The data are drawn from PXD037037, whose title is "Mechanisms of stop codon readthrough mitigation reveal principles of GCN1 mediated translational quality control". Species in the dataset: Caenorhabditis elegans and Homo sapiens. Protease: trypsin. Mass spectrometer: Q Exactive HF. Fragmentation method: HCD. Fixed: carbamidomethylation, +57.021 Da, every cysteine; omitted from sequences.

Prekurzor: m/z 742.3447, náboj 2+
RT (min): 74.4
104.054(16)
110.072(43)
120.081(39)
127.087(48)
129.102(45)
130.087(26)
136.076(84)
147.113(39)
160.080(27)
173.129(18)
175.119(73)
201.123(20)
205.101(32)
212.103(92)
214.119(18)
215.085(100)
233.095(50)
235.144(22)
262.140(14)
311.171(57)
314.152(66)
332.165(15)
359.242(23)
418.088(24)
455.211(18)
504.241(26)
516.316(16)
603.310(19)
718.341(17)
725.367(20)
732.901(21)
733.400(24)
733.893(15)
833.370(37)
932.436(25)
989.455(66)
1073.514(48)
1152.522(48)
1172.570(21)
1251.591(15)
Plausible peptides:
1. MTVYGVDDVNQDK (prob. 0.99)
Formula: C62H98N16O24S; Calculated mass: 1482.6661 Da; Matched intensity: 56%; Bonds covered: 10 of 12; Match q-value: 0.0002; From protein: Probable replication factor A 73 kDa subunit (rpa-1, Q19537); Location: 625-637; Protein's organism: Caenorhabditis elegans
Fragment matches:
104.054(16) <immonium M>
110.072(43) <n/a>
120.081(39) <n/a>
127.087(48) <n/a>
129.102(45) <y_1-H2O>
130.087(26) <y_1-NH3>
136.076(84) <immonium Y>
147.113(39) <y_1>
160.080(27) <n/a>
173.129(18) <internal TV-CO>
175.119(73) <n/a>
201.123(20) <internal TV>
205.101(32) <a_2>
212.103(92) <n/a>
214.119(18) <internal VN>
215.085(100) <b_2-H2O>
233.095(50) <b_2>
235.144(22) <n/a>
262.140(14) <y_2>
311.171(57) <n/a>
314.152(66) <b_3-H2O>
332.165(15) <b_3>
359.242(23) <n/a>
418.088(24) <n/a>
455.211(18) <n/a>
504.241(26) <y_4>
516.316(16) <n/a>
603.310(19) <y_5>
718.341(17) <y_6>
725.367(20) <n/a>
732.901(21) <n/a>
733.400(24) <n/a>
733.893(15) <n/a>
833.370(37) <y_7>
932.436(25) <y_8>
989.455(66) <y_9>
1073.514(48) <n/a>
1152.522(48) <y_10>
1172.570(21) <n/a>
1251.591(15) <y_11>